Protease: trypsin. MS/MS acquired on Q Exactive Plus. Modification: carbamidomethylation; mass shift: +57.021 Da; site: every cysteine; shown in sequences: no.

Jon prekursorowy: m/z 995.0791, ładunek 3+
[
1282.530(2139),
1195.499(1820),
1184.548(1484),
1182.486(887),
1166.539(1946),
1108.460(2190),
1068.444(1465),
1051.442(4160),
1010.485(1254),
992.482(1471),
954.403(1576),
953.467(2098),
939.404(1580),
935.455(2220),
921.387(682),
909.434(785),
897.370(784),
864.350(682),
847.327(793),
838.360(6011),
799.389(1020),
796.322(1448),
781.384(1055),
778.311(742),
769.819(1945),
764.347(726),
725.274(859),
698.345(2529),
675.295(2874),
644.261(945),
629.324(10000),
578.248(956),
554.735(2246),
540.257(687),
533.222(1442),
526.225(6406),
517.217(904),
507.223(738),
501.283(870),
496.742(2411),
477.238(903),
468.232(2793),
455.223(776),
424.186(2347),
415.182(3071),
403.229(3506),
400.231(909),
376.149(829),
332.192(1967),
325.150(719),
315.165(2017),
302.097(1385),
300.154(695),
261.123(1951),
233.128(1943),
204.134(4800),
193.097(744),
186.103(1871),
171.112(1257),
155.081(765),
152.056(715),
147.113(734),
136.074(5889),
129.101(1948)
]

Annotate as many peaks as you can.
ion	m/z
y1-H2O	129.101
imm Y	136.074
y1	147.113
internal-GP	155.081
b2	171.112
y2	204.134
internal-PY-CO	233.128
internal-PY	261.123
b3	300.154
internal-GED	302.097
y6 2+	315.165
y3	332.192
internal-DPY	376.149
y4	403.229
b4	415.182
internal-PYY	424.186
y10-H3PO4 2+	477.238
y10-H2O 2+	517.217
y10 2+	526.225
y11 2+	554.735
y6	629.324
b6	675.295
y7-H3PO4	698.345
y7-H2O	778.311
y7	796.322
y8-H3PO4	799.389
b7	838.360
y18-NH3 2+	864.350
y8	897.370
b8-H2O	921.387
b8	939.404
y10-H3PO4	953.467
y11-H3PO4	1010.485
y10	1051.442
b9	1068.444
y11	1108.460
b10	1182.486
y13-H3PO4	1184.548
y12	1195.499
y13	1282.530

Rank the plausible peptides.
LGEDPYYTENGGGQGYSSGPGTS[Phospho]PEAQGK 0.99

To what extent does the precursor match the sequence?
Against the calculated m/z of 995.0804, the error is -1.3 ppm.

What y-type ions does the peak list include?
y1, y2, y3, y4, y6, y7, y8, y10, y11, y12 and y13.

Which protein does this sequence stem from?
Hematopoietic progenitor cell antigen CD34 (CD34, P28906), residues 324 to 352.

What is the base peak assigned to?
m/z 629.324 is y6: the last 6 residues (PEAQGK), charge 1+.